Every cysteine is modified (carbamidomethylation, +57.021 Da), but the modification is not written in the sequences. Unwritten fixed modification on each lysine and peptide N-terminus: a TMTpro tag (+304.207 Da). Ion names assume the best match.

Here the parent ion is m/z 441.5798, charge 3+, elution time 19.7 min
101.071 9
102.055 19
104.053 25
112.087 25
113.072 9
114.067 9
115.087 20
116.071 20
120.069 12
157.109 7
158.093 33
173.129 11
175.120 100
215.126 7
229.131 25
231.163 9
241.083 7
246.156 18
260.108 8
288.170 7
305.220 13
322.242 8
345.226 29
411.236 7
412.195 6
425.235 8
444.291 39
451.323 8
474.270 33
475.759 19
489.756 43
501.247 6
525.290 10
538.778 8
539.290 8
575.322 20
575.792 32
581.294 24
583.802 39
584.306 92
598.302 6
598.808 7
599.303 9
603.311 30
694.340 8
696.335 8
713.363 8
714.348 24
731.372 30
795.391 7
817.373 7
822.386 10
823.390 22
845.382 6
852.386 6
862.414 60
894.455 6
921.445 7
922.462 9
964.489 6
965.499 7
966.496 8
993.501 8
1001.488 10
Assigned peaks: 175.120: y1 | 246.156: y2 | 345.226: y3 | 474.270: y4 | 603.311: y5 | 731.372: y6 | 862.414: y7 | 231.163: b1^2 | 425.235: b4^2 | 489.756: b5^2 | 539.290: b6^2 | 157.109: y1-18 | 158.093: y1-17 | 229.131: y2-17 | 713.363: y6-18 | 714.348: y6-17 | 845.382: y7-17 | 288.170: b2-17^2 | 260.108: MQ internal | 101.071: imm Q | 102.055: imm E | 104.053: imm M | 112.087: imm R-17
Suggested sequence: RMQEEVAR (confidence 99%)
Molecular formula: C48[13C]7H96N16[15N]2O17S
Share of listed intensity explained: 49%
Backbone bonds with an ion: 7 of 7
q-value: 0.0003
Organism: Mus musculus
Precursor neutral mass: 1321.718 Da

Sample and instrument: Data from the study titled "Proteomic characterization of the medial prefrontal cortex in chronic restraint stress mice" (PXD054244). The sample analysed here came from Mus musculus. Sample conditions: material: medial prefrontal cortex. Digested with trypsin. The instrument used was Orbitrap Fusion Lumos.